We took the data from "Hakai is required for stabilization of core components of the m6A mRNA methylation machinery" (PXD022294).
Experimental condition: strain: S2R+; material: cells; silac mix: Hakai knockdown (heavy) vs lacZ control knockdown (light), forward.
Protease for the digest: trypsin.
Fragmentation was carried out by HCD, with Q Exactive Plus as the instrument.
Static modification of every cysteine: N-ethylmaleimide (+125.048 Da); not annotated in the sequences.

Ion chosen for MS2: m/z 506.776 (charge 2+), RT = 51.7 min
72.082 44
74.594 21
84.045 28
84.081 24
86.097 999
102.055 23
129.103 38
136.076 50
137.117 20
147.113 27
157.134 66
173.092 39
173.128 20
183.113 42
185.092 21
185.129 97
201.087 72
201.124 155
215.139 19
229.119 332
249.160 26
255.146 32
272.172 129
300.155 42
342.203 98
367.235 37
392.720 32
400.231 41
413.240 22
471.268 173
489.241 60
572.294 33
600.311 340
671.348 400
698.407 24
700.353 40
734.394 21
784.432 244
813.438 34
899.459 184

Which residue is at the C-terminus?
R (arginine).

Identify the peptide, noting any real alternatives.
IDLAEAQPR - 0.99

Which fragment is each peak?
272.17 y2+ +PR, 400.23 y3+ +Q, 471.27 y4+ +A, 600.31 y5+ +E, 671.35 y6+ +A, 784.43 y7+ +L, 392.72 y7++, 899.46 y8+ +D, 229.12 b2+ +ID, 342.20 b3+ +L, 413.24 b4+ +A, 255.15 y2-NH3+, 201.12 a2+, 157.13 internal LA-CO, 173.09 internal AE-CO, 185.13 internal LA, 201.09 internal AE, 300.16 internal DLA, 84.05 imm E-H2O, 86.10 imm L/I, 102.06 imm E

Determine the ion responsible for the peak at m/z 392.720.
Assignment for m/z 392.720: y7++, i.e. the last 7 residues (LAEAQPR), charge 2+.